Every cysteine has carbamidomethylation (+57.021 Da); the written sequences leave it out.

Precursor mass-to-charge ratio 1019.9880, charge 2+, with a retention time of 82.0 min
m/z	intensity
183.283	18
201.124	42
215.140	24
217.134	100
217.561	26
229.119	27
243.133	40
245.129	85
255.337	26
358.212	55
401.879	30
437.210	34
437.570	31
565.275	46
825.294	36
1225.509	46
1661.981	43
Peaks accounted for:
229.119: b2
437.210: b4
565.275: b5
1225.509: b12
201.124: a2
358.212: internal LPF
Top hit: DLHAQSSQAGDDPLPFIEV (low, 60%) / other (low, 40%)

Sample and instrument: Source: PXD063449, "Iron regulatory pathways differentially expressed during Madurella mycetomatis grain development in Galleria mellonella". Sample from Madurella mycetomatis. Sample conditions: strain: MM55; material: mycelia; treatment: iron limitation; time: 7 days; medium: iron-deplete yeast nitrogen base with glucose and glutamine, pH 6.5; extract: SDS lysate, FASP tryptic digest. enzyme=trypsin. Fragment spectra were generated by HCD and measured on Q Exactive.